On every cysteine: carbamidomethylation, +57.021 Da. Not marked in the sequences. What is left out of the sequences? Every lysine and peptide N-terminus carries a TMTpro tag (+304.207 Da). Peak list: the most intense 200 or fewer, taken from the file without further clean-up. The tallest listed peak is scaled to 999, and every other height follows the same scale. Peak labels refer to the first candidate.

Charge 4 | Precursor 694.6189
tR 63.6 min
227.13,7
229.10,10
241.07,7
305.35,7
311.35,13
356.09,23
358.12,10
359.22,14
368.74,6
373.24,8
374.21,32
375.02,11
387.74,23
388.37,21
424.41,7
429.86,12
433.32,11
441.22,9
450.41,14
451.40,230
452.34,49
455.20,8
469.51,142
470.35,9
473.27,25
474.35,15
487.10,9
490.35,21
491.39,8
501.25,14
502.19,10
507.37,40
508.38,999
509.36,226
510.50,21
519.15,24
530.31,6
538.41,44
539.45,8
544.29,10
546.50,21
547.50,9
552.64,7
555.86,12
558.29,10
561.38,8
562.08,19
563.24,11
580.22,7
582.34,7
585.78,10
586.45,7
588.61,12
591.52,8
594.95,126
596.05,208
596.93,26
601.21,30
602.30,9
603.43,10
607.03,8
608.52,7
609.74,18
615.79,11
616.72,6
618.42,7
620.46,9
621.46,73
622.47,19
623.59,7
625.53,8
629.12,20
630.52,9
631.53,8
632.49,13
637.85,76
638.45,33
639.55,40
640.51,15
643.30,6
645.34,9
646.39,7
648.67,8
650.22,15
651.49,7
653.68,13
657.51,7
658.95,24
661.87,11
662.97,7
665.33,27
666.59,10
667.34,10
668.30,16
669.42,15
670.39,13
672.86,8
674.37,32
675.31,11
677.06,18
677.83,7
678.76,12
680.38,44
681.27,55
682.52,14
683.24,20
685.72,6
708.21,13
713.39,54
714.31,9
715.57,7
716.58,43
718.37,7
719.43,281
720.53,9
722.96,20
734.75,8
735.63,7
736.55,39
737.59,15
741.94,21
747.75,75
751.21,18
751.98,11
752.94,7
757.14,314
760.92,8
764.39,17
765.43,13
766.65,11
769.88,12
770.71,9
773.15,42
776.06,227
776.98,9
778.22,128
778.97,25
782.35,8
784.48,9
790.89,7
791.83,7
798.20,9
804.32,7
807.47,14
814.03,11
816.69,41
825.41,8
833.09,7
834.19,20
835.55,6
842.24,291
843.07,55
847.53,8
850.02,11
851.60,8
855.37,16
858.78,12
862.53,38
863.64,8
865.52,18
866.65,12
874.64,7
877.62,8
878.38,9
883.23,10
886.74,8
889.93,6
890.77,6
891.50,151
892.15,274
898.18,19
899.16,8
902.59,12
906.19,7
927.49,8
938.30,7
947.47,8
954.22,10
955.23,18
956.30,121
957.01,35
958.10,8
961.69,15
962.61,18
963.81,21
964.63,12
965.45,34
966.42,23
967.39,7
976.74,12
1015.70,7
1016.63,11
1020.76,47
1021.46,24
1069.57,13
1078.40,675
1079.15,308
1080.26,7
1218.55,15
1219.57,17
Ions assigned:
- 451.40: y1
- 508.38: y2
- 621.46: y3
- 736.55: y4
- 1079.15: y16^2
- 469.51: b5^2
- 546.50: b7^2
- 596.05: b8^2
- 639.55: b9^2
- 778.22: b11^2
- 842.24: b12^2
- 891.50: b13^2
- 956.30: b14^2
- 1020.76: b15^2
- 1078.40: b16^2
- 490.35: y2-H2O
- 719.43: y4-NH3
- 452.34: y1+i
- 491.39: y2-H2O+i
- 509.36: y2+i
- 622.47: y3+i
- 720.53: y4-NH3+i
- 737.59: y4+i
Top hit: QQGRYPGVSNYQVEEDIGK (confidence 0.99)
Mods: only the fixed ones
Theoretical neutral mass: 2774.4485 Da
Precursor error: -0.7 ppm
Intensity explained: 54%
Backbone bonds with an ion: 13 of 18
Protein: NEDD8-activating enzyme E1 regulatory subunit (NAE1, Q13564)
Residues: 438-456

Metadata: The sample analysed here came from Homo sapiens. Experimental condition: strain: HEK293T; material: cell lysate, soluble fraction after heating; treatment: thermal gradient 42-62 °C (PISA); fraction: 2. Proteins were digested with trypsin. Instrument: Orbitrap Eclipse (fragmentation by CID). Fragment tolerance: 0.5 m/z.